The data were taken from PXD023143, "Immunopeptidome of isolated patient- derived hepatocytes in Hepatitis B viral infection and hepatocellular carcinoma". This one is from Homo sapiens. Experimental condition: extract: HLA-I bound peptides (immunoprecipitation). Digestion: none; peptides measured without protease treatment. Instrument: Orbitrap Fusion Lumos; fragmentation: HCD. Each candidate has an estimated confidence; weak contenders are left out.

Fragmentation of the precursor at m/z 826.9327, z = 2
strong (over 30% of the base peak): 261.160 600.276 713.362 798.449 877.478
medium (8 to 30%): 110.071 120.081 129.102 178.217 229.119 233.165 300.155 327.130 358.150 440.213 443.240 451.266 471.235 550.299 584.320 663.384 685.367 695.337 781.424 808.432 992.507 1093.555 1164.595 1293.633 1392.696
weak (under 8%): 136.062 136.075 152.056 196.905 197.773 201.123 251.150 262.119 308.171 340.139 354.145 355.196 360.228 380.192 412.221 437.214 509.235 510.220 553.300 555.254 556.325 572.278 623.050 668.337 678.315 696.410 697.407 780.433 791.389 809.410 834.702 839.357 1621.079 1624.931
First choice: FIVEATDPTIDLRY (near certain, 99%)
Modified residues: none
Matched intensity: 32%
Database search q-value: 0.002
From protein: Cadherin-5 (CDH5, P33151)
Location: 335-348
Organism: Homo sapiens
Assigned peaks:
451.266 → y3+
877.478 → y7+
992.507 → y8+
1093.555 → y9+
1164.595 → y10+
1293.633 → y11+
1392.696 → y12+
261.160 → b2+
360.228 → b3+
233.165 → a2+
300.155 → int. VEA
120.081 → F immonium
136.075 → Y immonium